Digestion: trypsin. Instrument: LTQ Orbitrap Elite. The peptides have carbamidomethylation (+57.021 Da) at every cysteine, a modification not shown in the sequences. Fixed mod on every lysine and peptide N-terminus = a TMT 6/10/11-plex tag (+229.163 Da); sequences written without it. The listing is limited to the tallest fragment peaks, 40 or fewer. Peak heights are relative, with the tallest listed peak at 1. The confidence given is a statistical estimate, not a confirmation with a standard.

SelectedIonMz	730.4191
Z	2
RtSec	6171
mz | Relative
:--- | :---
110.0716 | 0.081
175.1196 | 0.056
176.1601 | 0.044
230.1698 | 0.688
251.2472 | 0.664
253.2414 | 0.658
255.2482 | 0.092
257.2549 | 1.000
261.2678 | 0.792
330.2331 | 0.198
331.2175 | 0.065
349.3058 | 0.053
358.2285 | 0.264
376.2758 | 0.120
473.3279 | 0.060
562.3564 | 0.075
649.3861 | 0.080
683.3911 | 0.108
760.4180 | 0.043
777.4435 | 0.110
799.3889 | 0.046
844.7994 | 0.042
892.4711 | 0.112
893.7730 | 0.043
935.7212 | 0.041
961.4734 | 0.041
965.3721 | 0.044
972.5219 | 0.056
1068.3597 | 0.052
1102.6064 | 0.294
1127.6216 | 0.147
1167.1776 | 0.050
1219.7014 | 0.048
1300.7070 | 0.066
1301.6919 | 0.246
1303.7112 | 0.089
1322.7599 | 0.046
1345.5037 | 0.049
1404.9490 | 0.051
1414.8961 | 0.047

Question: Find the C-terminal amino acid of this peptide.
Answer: K (lysine).

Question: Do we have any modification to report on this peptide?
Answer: No, none.

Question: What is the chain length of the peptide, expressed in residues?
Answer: Peptide length = 8 residues.

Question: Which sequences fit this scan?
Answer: QPIDQSWK [99%]

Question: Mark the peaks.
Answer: 230.1698: intact tag | 330.2331: a1 | 358.2285: b1 | 376.2758: y1 | 562.3564: y2 | 649.3861: y3 | 683.3911: b4 | 760.4180: y4-NH3 | 777.4435: y4 | 892.4711: y5 | 1102.6064: y7

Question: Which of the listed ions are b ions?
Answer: b1 and b4.

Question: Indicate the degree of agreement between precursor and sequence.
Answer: The theoretical m/z is 730.4191, which gives an error of 0.0 ppm.

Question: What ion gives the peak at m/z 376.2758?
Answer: The peak at m/z 376.2758 belongs to y1, i.e. the last residue (K), charge 1+.

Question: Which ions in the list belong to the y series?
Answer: y1, y2, y3, y4, y5 and y7.